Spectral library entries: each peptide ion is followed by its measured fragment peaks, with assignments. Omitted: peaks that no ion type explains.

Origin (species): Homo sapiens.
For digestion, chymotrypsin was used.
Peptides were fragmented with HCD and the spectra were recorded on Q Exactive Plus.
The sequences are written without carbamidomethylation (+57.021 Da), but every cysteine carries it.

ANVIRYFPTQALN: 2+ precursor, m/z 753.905
101.071 24.0 <imm(Q)>; 120.081 92.8 <imm(F)>; 133.061 56.3 <y1>; 136.076 26.7 <imm(Y)>
186.087 31.1 <b2>; 228.134 13.8 <y2-H2O>; 229.119 15.8 <y2-NH3>; 246.145 33.9 <y2>
285.156 13.3 <b3>; 309.155 24.2 <internal PTQ-H2O>; 327.166 26.7 <internal PTQ>; 398.203 23.2 <internal PTQA>
522.785 15.5 <b9-H2O++>; 554.343 13.1 <b5>; 586.812 20.7 <b10-H2O++>; 622.831 12.9 <b11-NH3++>
631.338 32.4 <b11++>; 643.338 18.9 <y6>; 717.408 19.5 <b6>; 836.480 27.1 <a7>
864.471 100.0 <b7>; 1062.573 19.0 <b9>; 1190.625 24.4 <b10>; 1261.667 47.8 <b11>
Estimated confidence: 0.99

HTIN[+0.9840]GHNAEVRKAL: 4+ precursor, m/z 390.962
102.055 4.3 <imm(E)>; 110.072 100.0 <imm(H)>; 132.102 17.9 <y1>; 186.087 3.3 <internal NA>
195.088 9.8 <internal GH>; 239.114 11.8 <b2>; 293.705 14.5 <y5++>; 322.150 4.3 <b6-H2O++>
331.156 9.1 <b6++>; 346.533 3.6 <y9+++>; 365.541 6.5 <y10+++>; 379.172 7.8 <b7-H2O++>
386.459 7.0 <precursor-H2O++++>; 386.710 6.0 <precursor-H2O++++ M+1>; 388.178 8.5 <b7++>; 393.748 3.7 <y7++>
414.692 3.5 <b8-H2O++>; 423.696 4.2 <b8++>; 449.213 4.7 <b4-H2O>; 450.764 6.9 <y8++>
467.225 5.8 <b4>; 477.247 10.4 <b13+++>; 488.219 3.9 <b9++>; 506.232 6.4 <b5-H2O>
519.298 4.6 <y9++>; 524.246 7.9 <b5>; 547.807 4.1 <y10++>; 586.406 3.9 <y5>
596.313 4.2 <y11-H2O++>; 605.320 11.9 <y11++>; 715.445 5.0 <y6>; 786.477 3.5 <y7>
Estimated confidence: 0.99

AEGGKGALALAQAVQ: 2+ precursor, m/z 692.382
101.071 24.4 <imm(Q)>; 102.055 6.0 <imm(E)>; 130.050 40.5 <y1-NH3>; 143.118 6.9 <internal AV-CO>
147.076 100.0 <y1>; 171.113 6.6 <internal AV>; 173.092 10.0 <a2>; 185.129 8.7 <internal AL>
200.103 38.7 <internal AQ>; 201.087 16.0 <b2>; 242.150 6.8 <internal GAL>; 246.145 49.7 <y2>
271.141 15.0 <internal AQA>; 299.171 8.1 <y3-H2O>; 313.187 11.4 <internal LAQ>; 317.183 8.4 <y3>
370.207 7.9 <internal AQAV>; 384.224 6.4 <internal ALAQ>; 434.748 44.1 <b10++>; 445.239 6.3 <y4>
470.266 42.4 <b11++>; 534.297 26.1 <b12++>; 569.815 32.9 <b13++>; 571.283 11.3 <b7>
684.372 16.4 <b8>; 755.405 47.4 <b9>; 867.491 13.7 <y9-NH3>; 868.490 49.2 <b10>
939.527 34.4 <b11>; 1067.594 10.6 <b12>; 1138.624 18.1 <b13>
Estimated confidence: 0.99